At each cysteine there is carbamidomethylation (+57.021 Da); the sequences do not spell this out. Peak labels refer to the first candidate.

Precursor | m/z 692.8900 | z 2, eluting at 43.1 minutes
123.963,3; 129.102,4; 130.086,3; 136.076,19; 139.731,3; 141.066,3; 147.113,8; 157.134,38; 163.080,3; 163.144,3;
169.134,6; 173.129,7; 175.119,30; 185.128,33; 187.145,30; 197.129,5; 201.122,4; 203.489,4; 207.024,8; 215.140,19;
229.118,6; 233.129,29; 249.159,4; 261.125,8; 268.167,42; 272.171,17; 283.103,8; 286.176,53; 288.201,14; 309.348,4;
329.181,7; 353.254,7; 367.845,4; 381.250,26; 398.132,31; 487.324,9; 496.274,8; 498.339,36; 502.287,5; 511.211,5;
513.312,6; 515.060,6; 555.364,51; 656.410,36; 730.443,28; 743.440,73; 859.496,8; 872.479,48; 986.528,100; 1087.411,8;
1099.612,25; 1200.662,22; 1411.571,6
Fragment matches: 157.13 a2+ | 175.12 y1+ | 185.13 b2+ | 187.15 internal IT-CO | 197.13 internal IT-H2O | 215.14 internal IT | 268.17 b3-H2O+ | 286.18 b3+ | 288.20 y2+ | 329.18 internal TLN | 381.25 b4-H2O+ | 496.27 b5-NH3+ | 498.34 y4+ | 555.36 y5+ | 656.41 y6+ | 743.44 y7+ | 872.48 y8+ | 986.53 y9+ | 1099.61 y10+ | 1200.66 y11+
Interpretation: AITLNESTGPLLR
Assignment confidence: 90%
Monoisotopic mass: 1383.7722 Da
Matched intensity: 71%
Bonds covered: 10 of 12
Protein match: Sentrin-specific protease 6 (SENP6, Q9GZR1)
Protein's organism: Homo sapiens
Observed mass: 1383.765 Da
Order not fixed by the main ion series: A1-I2, P10-L11

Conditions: Biological source: Homo sapiens. Precursor fragmentation: HCD.